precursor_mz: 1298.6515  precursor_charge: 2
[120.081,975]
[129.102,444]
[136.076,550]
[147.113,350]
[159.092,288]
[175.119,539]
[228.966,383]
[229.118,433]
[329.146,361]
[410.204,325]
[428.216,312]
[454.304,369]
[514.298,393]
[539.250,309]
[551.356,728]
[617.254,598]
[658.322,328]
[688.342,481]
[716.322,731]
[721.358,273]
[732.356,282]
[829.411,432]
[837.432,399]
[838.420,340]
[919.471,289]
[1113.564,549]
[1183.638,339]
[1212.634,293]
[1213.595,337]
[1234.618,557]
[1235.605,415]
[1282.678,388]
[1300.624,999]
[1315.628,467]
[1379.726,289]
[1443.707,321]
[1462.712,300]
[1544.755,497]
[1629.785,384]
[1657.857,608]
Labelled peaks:
y(1) 147.113
y(6) 721.358
b(4) 329.146
b(5) 428.216
y(1)-H2O 129.102
b(5)-H2O 410.204
b(6)-H2O 539.250
b(12)-NH3 1300.624
immonium Y 136.076
immonium W 159.092
Proposed peptide: EGAAVEINALWYNALM[Oxidation]IMDQISK
Probability: 60%
Precursor neutral mass: 2595.288 Da

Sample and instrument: Sample conditions: organism: Metallosphaera javensis; material: whole cells; treatment: none (host monoculture). Digest: trypsin. Instrument used: Orbitrap Exploris 480. Fragmentation used: HCD.